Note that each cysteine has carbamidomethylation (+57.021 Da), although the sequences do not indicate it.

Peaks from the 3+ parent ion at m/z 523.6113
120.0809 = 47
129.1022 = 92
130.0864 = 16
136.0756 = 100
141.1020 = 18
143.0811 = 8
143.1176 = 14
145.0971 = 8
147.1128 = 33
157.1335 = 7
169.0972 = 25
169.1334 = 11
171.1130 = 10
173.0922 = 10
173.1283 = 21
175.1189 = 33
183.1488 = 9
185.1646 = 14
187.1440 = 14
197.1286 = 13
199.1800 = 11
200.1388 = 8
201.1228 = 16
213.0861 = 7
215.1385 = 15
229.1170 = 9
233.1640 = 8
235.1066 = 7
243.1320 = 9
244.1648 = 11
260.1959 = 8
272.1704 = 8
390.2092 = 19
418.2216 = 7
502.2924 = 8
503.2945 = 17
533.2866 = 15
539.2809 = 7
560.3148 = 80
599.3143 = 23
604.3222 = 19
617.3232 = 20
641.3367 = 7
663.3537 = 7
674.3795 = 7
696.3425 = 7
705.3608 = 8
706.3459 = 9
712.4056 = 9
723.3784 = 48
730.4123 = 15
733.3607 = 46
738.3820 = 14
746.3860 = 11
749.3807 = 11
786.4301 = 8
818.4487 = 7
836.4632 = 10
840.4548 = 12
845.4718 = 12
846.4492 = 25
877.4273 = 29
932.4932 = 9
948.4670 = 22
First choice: GHPVAAAELYGLSQR
Assignment confidence: 0.99
PTMs: none; Calculated monoisotopic mass: 1567.8107 Da; Matched intensity: 38%; Bond coverage: 8 of 14; Stretches of unproven order: G1-A6, S13-Q14
Fragment annotation: 136.08 [Imm-Y] | 175.12 [y1+] | 390.21 [y3+] | 503.29 [y4+] | 533.29 [b6+] | 539.28 [internal PVAAAE] | 560.31 [y5+] | 604.32 [b7+] | 705.36 [y6-H2O+] | 706.35 [y6-NH3+] | 723.38 [y6+] | 733.36 [b8+] | 818.45 [y7-H2O+] | 836.46 [y7+] | 846.45 [b9+]

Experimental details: The digest was prepared with trypsin. Fragment ions were generated by HCD.